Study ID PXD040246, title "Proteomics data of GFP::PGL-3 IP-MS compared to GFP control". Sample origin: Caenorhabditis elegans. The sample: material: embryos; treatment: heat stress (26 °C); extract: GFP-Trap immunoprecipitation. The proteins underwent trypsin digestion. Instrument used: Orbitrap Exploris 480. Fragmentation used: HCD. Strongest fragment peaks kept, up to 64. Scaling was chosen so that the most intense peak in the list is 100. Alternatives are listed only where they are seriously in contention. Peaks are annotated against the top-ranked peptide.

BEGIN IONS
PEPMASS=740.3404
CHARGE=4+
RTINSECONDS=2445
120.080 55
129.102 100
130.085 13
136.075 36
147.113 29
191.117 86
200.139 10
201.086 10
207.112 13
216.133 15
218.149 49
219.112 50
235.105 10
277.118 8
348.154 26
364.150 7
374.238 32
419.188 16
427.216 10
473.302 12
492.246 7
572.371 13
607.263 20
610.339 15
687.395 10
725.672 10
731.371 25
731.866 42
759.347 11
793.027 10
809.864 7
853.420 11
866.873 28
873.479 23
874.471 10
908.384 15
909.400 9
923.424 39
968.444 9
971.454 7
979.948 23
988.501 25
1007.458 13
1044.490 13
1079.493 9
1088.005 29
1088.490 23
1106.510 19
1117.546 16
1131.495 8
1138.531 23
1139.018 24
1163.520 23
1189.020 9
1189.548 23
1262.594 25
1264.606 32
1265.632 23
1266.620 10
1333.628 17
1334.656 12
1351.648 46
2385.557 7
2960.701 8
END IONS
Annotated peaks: immonium F (120.080) | immonium Y (136.075) | a2 (191.117) | b2 (219.112) | b3 (348.154) | int. EAY (364.150) | b4 (419.188) | y8²⁺ (427.216) | y5 (610.339) | y19³⁺ (725.672) | y20³⁺ (759.347) | y21³⁺ (793.027) | y8 (853.420) | y15²⁺ (866.873) | y16²⁺ (923.424) | y9 (968.444) | y17-NH3²⁺ (971.454) | y17²⁺ (979.948) | y18²⁺ (1044.490) | y19-NH3²⁺ (1079.493) | y19²⁺ (1088.005) | y10 (1131.495) | y20²⁺ (1138.531) | y21²⁺ (1189.020)
Top hit: AFEAYTTSEILDDENKYDAGDHGLQR - 0.99
Modifications: none; Formula: C127H188N34O48; Precursor mass error: +0.3 ppm; Bonds covered: 14 of 25; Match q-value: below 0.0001; Order taken from the database: A1-F2, D12-K16, A19-D21, H22-R26